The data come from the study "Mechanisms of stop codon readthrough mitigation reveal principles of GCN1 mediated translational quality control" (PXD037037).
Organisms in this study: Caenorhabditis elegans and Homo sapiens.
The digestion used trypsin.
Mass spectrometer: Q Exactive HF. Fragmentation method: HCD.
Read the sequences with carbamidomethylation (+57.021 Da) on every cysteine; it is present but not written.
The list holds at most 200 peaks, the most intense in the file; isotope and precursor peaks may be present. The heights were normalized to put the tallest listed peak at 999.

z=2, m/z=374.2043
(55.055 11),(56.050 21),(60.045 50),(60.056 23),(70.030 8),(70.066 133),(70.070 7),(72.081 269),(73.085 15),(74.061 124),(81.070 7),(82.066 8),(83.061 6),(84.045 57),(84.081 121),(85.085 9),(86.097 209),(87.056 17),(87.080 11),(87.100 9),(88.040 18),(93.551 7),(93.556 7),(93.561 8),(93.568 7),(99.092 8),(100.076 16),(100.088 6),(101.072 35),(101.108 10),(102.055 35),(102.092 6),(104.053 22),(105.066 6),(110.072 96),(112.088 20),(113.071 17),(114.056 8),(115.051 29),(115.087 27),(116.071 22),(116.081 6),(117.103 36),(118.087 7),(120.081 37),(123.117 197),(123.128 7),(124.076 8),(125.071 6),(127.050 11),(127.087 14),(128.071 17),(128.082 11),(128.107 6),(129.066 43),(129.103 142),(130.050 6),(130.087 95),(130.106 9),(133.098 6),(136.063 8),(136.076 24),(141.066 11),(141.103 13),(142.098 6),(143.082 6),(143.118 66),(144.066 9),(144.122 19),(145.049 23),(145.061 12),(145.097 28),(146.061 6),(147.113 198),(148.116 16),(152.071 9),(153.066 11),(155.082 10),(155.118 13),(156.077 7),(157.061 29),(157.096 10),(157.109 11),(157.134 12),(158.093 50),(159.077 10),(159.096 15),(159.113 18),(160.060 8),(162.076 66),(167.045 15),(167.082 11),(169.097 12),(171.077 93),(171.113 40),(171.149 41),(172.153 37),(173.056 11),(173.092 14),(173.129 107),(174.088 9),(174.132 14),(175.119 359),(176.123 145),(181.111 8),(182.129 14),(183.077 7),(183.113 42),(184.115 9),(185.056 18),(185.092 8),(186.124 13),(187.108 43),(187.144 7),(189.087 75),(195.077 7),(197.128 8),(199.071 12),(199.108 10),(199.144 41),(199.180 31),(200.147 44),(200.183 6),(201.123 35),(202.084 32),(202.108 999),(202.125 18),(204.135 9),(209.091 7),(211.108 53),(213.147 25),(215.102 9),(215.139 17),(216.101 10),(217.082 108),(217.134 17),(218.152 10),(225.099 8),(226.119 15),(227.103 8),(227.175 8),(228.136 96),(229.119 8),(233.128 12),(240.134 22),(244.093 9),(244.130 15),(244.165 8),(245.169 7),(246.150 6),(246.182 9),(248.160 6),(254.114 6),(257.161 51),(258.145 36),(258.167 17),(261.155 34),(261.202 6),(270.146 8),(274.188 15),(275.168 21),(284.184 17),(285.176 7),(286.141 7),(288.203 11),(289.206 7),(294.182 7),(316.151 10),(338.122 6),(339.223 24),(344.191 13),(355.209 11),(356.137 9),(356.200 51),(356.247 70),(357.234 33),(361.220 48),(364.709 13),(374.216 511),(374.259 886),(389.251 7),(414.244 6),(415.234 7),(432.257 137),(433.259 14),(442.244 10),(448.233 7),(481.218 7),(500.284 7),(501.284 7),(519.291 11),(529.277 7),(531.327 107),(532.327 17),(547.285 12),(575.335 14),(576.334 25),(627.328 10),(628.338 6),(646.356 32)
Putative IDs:
1. TDVASVR	0.99
PTMs: none
Precursor mass error: +2.4 ppm
Share of listed intensity explained: 20%
Backbone bonds with an ion: 6 of 6
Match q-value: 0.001
Species: Caenorhabditis elegans
Observed mass: 746.394 Da
Residues the ladder does not order: none
Peak assignments: 60.045 imm. S; 72.081 imm. V; 73.085 imm. V 13C; 74.061 a_1; 88.040 imm. D; 112.088 imm. R-NH3; 157.109 y_1-H2O; 158.093 y_1-NH3; 159.096 y_1-NH3 13C; 175.119 y_1; 189.087 a_2; 199.071 b_2-H2O; 217.082 b_2; 240.134 VAS-H2O internal; 257.161 y_2-NH3; 258.145 VAS internal; 274.188 y_2; 286.141 DVA internal; 316.151 b_3; 344.191 y_3-NH3; 361.220 y_3; 414.244 y_4-H2O; 415.234 y_4-NH3; 432.257 y_4; 433.259 y_4 13C; 531.327 y_5; 532.327 y_5 13C; 646.356 y_6